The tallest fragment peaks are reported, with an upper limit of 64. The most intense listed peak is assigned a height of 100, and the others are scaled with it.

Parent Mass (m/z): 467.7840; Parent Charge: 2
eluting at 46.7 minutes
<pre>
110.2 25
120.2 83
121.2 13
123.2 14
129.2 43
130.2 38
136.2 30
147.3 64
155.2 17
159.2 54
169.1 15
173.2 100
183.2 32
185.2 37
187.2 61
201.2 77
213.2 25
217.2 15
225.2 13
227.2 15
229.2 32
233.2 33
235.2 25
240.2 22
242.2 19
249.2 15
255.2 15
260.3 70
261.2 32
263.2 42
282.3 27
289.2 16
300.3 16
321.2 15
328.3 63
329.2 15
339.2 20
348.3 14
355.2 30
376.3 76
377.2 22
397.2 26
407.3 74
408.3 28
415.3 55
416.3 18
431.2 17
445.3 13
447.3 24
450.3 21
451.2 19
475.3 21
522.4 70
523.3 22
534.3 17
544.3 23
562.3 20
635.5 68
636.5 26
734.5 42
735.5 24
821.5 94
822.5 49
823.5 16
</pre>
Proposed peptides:
1. ISVIDFLK [99%]
PTMs: none | Monoisotopic mass: 933.5535 Da | Error: -0.1 ppm | Share of listed intensity explained: 47% | Neutral mass: 933.553 Da | Order not fixed by the main ion series: none
Assigned peaks: 120.2 (imm(F)), 129.2 (y(1)-H2O), 147.3 (y(1)), 173.2 (a(2)), 183.2 (b(2)-H2O), 201.2 (b(2)), 242.2 (y(2)-H2O), 260.3 (y(2)), 282.3 (b(3)-H2O), 300.3 (b(3)), 407.3 (y(3)), 408.3 (y(3) iso1), 522.4 (y(4)), 523.3 (y(4) iso1), 635.5 (y(5)), 636.5 (y(5) iso1), 734.5 (y(6)), 735.5 (y(6) iso1), 821.5 (y(7)), 822.5 (y(7) iso1)

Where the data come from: Sample species: Apis mellifera. Sample conditions: material: hemocytes; extract: cell-surface tryptic shaving peptides. Cleaved with trypsin. Spectra were acquired by HCD fragmentation; the instrument was Orbitrap Exploris 240. Fragment tolerance: 0.5 m/z.